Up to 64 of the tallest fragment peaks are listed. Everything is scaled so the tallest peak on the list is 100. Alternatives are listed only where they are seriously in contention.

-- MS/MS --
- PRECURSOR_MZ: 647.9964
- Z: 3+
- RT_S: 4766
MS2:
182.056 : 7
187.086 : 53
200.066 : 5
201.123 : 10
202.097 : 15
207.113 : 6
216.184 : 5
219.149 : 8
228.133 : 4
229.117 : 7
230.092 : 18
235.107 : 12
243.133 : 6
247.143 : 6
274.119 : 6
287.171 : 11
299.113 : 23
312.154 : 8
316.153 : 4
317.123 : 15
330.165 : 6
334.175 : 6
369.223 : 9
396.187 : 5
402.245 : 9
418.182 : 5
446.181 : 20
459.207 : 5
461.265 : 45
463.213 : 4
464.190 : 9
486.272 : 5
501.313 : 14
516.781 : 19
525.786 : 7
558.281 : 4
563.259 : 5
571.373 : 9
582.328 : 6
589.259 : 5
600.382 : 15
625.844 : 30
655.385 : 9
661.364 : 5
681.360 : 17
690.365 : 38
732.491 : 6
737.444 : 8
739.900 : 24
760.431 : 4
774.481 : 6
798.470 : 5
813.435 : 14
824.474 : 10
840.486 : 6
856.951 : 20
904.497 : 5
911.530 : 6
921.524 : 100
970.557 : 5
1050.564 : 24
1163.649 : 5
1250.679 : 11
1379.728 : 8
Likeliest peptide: (+43.01)-WSFVESLEPSHVVQVR
Estimated probability: 0.99
Modified residues: carbamylation on the N-terminus
Molecular formula: C88H132N24O26
Monoisotopic mass: 1940.9745 Da
Intensity explained: 77%
Backbone bonds with an ion: 13 of 15
Source protein: Large ribosomal subunit protein mL45 (MRPL45, Q9BRJ2)
Location: 183-198
Taxon: Homo sapiens
Observed mass: 1940.967 Da
Residues the ladder does not order: Q14-R16
Fragment ions:
201.123 → int SL
202.097 → a1
207.113 → int SF-CO
219.149 → int FV-CO
228.133 → int VQ
229.117 → int VE
230.092 → b1
235.107 → int SF
243.133 → int LE
247.143 → int FV
299.113 → b2-H2O
312.154 → int ESL-H2O
317.123 → b2
330.165 → int ESL
334.175 → int SFV
369.223 → y6++
402.245 → y3
446.181 → b3-H2O
459.207 → int ESLE
461.265 → y8++
464.190 → b3
501.313 → y4
516.781 → y9-H2O++
525.786 → y9++
563.259 → b4
582.328 → y10++
600.382 → y5
625.844 → y11++
681.360 → y12-H2O++
690.365 → y12++
737.444 → y6
739.900 → y13++
813.435 → y14++
824.474 → y7
856.951 → y15++
904.497 → y8-NH3
921.524 → y8
1050.564 → y9
1163.649 → y10
1250.679 → y11
1379.728 → y12

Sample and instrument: The sample was prepared from Homo sapiens. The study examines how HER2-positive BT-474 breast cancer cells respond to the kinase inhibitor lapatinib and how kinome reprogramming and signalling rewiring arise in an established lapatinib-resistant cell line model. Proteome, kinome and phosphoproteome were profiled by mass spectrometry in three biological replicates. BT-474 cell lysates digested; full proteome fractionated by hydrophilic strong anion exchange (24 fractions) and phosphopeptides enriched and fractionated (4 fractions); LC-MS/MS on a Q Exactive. Conditions of this sample: strain: BT-474; material: cultured breast cancer cells; extract: full proteome, hydrophilic strong anion exchange fractionation; fraction: 15. For digestion, trypsin was used. Spectra were acquired by HCD fragmentation.